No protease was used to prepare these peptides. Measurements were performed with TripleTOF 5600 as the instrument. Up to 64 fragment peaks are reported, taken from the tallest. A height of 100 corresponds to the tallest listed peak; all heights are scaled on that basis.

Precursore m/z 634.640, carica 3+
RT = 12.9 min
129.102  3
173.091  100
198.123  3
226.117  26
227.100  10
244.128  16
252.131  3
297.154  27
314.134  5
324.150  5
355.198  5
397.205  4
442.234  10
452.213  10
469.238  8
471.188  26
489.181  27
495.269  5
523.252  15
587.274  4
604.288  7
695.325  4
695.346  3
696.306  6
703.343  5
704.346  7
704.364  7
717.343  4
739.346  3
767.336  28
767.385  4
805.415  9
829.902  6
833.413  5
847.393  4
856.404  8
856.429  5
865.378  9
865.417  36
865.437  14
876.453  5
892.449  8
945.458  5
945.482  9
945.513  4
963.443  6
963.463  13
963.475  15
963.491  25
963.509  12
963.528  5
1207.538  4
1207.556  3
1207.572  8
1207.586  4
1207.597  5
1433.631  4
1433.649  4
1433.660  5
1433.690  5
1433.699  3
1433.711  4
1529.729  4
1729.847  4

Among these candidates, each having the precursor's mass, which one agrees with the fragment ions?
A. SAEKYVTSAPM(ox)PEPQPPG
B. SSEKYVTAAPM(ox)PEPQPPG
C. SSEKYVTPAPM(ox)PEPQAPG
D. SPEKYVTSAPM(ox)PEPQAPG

SPEKYVTSAPM(ox)PEPQAPG, candidate D. In terms of matched b and y ions, the counts are 6 for A, 6 for B, 13 for C and 17 for D.

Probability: 99%
Matched peaks:
ion	m/z
y2+	173.091
y3-H2O+	226.117
PE internal	227.100
y3+	244.128
PQA internal	297.154
b3+	314.134
PEK internal	355.198
b4+	442.234
y5-NH3+	452.213
y5+	469.238
PM(ox)PE internal	471.188
PEPQA internal	523.252
b5-H2O+	587.274
b11++	604.288
y7+	695.346
PM(ox)PEPQ internal	696.306
b6+	704.364
b13++	717.343
b7+	805.415
b15++	829.902
b16-H2O++	856.404
b16++	865.417
b8+	892.449
b9-H2O+	945.458
b9+	963.475
b11+	1207.572
b13+	1433.660
b16+	1729.847